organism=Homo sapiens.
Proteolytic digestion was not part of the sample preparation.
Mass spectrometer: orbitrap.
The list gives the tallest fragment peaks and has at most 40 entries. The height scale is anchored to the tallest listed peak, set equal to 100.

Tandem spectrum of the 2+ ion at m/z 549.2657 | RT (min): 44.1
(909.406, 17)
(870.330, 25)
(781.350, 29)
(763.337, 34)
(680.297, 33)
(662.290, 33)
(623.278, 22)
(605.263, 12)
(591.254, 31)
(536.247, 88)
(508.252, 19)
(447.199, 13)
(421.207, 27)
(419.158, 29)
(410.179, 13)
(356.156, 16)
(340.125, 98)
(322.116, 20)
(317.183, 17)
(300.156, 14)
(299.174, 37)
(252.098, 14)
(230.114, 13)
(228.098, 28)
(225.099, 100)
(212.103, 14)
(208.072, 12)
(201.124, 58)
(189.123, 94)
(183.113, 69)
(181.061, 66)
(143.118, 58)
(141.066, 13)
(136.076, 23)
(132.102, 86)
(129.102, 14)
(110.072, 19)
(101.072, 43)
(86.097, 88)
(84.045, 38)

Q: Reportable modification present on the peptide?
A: None to report.

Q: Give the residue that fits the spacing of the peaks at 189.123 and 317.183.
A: The separation is 128.060, consistent with glutamine (Q) at residue mass 128.059.

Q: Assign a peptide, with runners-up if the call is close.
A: SHDPVSGTQGL [almost certain, 99%]

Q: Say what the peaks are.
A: 84.045 is imm(Q-NH3); 86.097 is imm(L/I); 101.072 is imm(Q); 110.072 is imm(H); 132.102 is y1; 189.123 is y2; 212.103 is internal TQ-H2O; 225.099 is b2; 230.114 is internal TQ; 299.174 is y3-H2O; 300.156 is y3-NH3; 317.183 is y3; 322.116 is b3-H2O; 340.125 is b3; 508.252 is a5; 536.247 is b5; 605.263 is b6-H2O; 623.278 is b6; 662.290 is b7-H2O; 680.297 is b7; 763.337 is b8-H2O; 781.350 is b8; 909.406 is b9

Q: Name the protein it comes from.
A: Protein Shroom3 (SHROOM3, Q8TF72), residues 1641 to 1651.